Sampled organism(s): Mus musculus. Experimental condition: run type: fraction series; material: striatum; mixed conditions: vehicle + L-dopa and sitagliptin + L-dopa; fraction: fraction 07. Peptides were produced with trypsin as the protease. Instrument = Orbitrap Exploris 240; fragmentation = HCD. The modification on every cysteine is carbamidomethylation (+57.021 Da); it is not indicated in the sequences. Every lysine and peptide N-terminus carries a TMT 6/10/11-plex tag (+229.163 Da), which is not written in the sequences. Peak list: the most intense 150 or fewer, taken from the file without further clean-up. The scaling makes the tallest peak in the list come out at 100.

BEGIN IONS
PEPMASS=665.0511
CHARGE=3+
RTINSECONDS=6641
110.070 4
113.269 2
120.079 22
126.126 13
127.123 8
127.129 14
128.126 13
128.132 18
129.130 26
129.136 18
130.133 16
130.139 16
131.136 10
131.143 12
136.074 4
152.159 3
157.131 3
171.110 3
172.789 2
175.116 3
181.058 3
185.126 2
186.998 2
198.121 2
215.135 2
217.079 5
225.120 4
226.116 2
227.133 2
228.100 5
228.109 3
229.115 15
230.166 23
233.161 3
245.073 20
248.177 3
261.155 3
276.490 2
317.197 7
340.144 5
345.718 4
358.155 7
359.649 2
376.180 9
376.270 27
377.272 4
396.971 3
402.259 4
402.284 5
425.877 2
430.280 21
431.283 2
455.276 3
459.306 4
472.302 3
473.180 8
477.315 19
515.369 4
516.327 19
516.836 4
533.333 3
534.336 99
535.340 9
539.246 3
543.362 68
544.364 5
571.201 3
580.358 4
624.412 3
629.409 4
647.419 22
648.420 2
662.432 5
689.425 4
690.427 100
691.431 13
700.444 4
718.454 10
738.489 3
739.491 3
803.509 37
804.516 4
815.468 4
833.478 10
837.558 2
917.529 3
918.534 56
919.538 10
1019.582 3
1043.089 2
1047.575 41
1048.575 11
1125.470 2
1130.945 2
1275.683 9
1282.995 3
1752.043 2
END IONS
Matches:
#1 SIIFIDELDAIGTK (secure, 99%)
Chemical formula: C86[13C]8H155N17[15N]2O27
Theoretical neutral mass: 1992.1549 Da
Mass error: -11.7 ppm
Intensity explained: 89%
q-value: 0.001
Taxon: Mus musculus
Measured neutral mass: 1992.131 Da
Order not fixed by the main ion series: none
Assigned peaks: y1 +K = 376.270, y2 +T = 477.315, y3 +G = 534.336, y4 +I = 647.419, y5 +A = 718.454, y6 +D = 833.478, b1 +S = 317.197, b2 +I = 430.280, b3 +I = 543.362, b4 +F = 690.427, b5 +I = 803.509, b6 +D = 918.534, b7 +E = 1047.575, b9 +LD = 1275.683, y2-H2O = 459.306, y3-H2O = 516.327, y4-H2O = 629.409, y5-H2O = 700.444, y6-H2O = 815.468, a2 = 402.284, a3 = 515.369, a4 = 662.432, a7 = 1019.582, AI-CO internal = 157.131, IG internal = 171.110, AI internal = 185.126, DE-CO internal = 217.079, ID internal = 229.115, IF-CO internal = 233.161, DE internal = 245.073, IF internal = 261.155, IDE-H2O internal = 340.144, IDE internal = 358.155, FID internal = 376.180, DELD internal = 473.180, imm F = 120.079, cleaved tag = 230.166, tag reporter = 126.126, tag reporter = 127.123, tag reporter = 127.129, tag reporter = 128.126, tag reporter = 128.132, tag reporter = 129.130, tag reporter = 129.136, tag reporter = 130.133, tag reporter = 130.139, tag reporter = 131.136, tag reporter = 131.143, y1 iso1 = 377.272, b2 iso1 = 431.283, y3 iso1 = 535.340, b3 iso1 = 544.364, y4 iso1 = 648.420, b4 iso1 = 691.431, b5 iso1 = 804.516, b6 iso1 = 919.538, b7 iso1 = 1048.575